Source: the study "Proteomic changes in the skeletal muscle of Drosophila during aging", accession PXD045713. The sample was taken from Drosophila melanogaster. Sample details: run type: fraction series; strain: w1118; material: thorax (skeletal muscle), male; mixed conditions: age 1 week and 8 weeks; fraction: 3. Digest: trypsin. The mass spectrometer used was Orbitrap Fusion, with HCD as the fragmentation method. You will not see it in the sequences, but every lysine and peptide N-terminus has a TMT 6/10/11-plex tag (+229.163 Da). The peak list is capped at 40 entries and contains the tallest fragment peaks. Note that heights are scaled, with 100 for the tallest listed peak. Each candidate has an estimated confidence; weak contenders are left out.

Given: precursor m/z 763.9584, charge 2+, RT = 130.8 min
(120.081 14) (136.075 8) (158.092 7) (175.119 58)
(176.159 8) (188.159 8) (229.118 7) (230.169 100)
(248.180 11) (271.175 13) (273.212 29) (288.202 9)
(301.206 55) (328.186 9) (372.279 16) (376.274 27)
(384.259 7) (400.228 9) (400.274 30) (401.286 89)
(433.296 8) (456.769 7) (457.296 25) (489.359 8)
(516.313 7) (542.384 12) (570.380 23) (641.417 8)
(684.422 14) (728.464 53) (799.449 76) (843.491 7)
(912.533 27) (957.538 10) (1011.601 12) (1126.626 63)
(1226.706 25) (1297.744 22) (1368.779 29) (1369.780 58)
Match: AVGLNDLVDILR, 99%
Mods: only the fixed ones; Monoisotopic mass: 1525.9031 Da; Mass error: -0.5 ppm; Cleavages seen: 11 of 11; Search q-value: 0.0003; Neutral mass: 1525.902 Da
Assignments: 175.12 (y1), 288.20 (y2), 401.29 (y3), 516.31 (y4), 728.46 (y6), 843.49 (y7), 957.54 (y8), 1226.71 (y11), 301.21 (b1), 400.27 (b2), 457.30 (b3), 570.38 (b4), 684.42 (b5), 799.45 (b6), 912.53 (b7), 1011.60 (b8), 1126.63 (b9), 158.09 (y1-NH3), 271.18 (y2-NH3), 384.26 (y3-NH3), 273.21 (a1), 372.28 (a2), 542.38 (a4), 229.12 (int DL), 328.19 (int DLV), 230.17 (whole tag)